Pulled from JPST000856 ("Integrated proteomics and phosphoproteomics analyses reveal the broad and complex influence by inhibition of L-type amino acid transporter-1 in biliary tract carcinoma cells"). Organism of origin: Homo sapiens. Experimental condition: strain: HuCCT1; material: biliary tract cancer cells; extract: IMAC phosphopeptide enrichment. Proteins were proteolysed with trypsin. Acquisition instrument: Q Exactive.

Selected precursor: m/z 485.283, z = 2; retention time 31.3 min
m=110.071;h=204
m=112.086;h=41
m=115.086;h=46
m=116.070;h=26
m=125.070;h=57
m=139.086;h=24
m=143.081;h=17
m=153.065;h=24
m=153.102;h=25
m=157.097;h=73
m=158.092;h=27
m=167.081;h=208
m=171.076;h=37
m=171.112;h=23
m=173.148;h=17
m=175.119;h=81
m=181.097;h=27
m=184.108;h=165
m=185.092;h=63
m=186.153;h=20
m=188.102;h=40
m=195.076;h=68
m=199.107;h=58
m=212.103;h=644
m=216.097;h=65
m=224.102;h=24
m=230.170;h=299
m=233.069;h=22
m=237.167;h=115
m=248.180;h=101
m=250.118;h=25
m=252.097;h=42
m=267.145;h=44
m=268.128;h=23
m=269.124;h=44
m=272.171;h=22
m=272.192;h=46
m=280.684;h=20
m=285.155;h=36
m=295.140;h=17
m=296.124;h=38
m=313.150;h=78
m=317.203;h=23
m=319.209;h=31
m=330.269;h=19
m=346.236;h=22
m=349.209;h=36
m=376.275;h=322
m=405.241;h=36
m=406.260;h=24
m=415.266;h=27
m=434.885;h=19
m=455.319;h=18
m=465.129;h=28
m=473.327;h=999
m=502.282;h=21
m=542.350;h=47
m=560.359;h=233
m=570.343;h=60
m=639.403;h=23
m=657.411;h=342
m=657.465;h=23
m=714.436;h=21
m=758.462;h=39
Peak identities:
y1 +K(tmt): 376.275
y2 +P: 473.327
y3 +S: 560.359
y2-18: 455.319
y3-18: 542.350
whole tag: 230.170
Proposed sequence: (ac)-NGPVSPK(tmt)
Probability correct: 75%
Could also be: (ac)-NGVPSPK(tmt) (confidence 20%)
Measured neutral mass: 968.551 Da